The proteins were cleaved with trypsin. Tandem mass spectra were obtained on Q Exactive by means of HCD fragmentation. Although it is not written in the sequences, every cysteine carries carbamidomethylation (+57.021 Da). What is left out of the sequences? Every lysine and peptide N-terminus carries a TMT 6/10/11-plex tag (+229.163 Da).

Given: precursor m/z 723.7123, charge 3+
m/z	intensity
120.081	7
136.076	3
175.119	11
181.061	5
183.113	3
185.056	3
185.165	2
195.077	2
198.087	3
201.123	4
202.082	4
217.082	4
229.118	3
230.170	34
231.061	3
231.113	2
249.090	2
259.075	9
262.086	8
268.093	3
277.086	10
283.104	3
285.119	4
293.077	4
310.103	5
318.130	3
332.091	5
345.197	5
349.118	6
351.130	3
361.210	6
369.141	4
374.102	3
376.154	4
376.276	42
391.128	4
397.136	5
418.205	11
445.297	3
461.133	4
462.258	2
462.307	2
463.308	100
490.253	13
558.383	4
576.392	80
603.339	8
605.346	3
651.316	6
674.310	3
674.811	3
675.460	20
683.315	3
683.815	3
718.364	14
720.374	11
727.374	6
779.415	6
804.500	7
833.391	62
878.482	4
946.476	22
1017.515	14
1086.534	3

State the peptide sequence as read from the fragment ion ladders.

The precursor, m/z 723.7123 with charge state 3+, has neutral mass 2168.115 Da.

Stepping through the y ions from the C-terminus, beginning from water plus a proton (19.018):
y1 376.276: +357.258 = K(+229.16)
y2 463.308: +87.032 = S
y3 576.392: +113.084 = L/I
y4 675.460: +99.068 = V
y5 804.500: +129.040 = E
Remainder from the last y ion to MH+: 1364.62 = residues left unassigned

b-ion series, N-terminus onward, starting at 1.007 (a proton):
b1 361.210: +360.203 = M with the terminal +229.16
b2 490.253: +129.043 = E
b3 603.339: +113.086 = L/I
b4 718.364: +115.025 = D
b5 833.391: +115.027 = D
b6 946.476: +113.085 = L/I
b7 1017.515: +71.039 = A

b 1017.515 plus y 804.500 differs from the neutral mass plus two protons by 348.11 = residues left unassigned

Partial sequence: MELDDLA[348.11]EVLSK. Leu and Ile weigh the same, so both are written L.

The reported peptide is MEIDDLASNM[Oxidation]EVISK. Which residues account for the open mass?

The gap of 348.11 is SNM[Oxidation], calculated 348.110.
The whole peptide comes to 2168.111 Da, against 2168.115 measured.

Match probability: 0.99
Fragment ions:
183.113  int IS-H2O
201.123  int IS
202.082  int SN
229.118  int ID
230.170  cleaved tag
231.061  int DD
249.090  int M[Oxidation]E-CO
259.075  int M[Oxidation]E-H2O
262.086  int NM[Oxidation]
277.086  int M[Oxidation]E
349.118  int SNM[Oxidation]
361.210  b1
376.154  int M[Oxidation]EV
376.276  y1
391.128  int NM[Oxidation]E
445.297  y2-H2O
462.258  a2
463.308  y2
490.253  b2
558.383  y3-H2O
576.392  y3
603.339  b3
675.460  y4
718.364  b4
804.500  y5
833.391  b5
946.476  b6
1017.515  b7
1086.534  b8-H2O